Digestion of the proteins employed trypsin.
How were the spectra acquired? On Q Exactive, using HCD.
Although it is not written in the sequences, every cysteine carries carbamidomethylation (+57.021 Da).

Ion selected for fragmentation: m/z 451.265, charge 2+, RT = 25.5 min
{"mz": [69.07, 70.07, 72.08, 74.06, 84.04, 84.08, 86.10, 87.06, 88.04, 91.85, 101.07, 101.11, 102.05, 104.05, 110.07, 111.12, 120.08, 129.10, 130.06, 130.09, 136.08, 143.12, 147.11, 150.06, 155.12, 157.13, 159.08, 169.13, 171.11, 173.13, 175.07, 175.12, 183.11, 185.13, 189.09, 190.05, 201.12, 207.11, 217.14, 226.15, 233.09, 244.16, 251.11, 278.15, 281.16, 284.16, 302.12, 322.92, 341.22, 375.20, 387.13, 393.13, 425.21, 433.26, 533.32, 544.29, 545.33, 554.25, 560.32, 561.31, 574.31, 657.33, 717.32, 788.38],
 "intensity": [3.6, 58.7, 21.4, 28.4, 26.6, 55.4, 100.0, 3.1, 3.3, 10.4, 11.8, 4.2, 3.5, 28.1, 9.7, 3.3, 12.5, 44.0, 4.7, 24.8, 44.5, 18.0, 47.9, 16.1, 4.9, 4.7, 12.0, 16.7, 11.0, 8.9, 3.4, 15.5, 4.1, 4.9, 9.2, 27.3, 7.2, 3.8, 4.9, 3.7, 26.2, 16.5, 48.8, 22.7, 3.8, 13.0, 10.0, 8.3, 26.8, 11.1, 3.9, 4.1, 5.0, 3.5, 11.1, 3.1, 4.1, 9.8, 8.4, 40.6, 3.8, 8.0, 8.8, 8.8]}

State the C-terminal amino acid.
Lysine, K.

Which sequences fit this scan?
RLYQPPK
Match probability: 90%
Close rivals: none found

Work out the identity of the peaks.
{"86.10": "L/I immonium", "70.07": "P immonium", "84.08": "K-NH3 immonium", "147.11": "y1", "136.08": "Y immonium", "129.10": "y1-H2O", "561.31": "b4", "341.22": "y3", "84.04": "Q-NH3 immonium", "130.09": "y1-NH3", "244.16": "y2", "101.07": "Q immonium", "533.32": "a4", "101.11": "K immonium", "281.16": "b4++", "226.15": "y2-H2O", "433.26": "b3", "544.29": "b4-NH3"}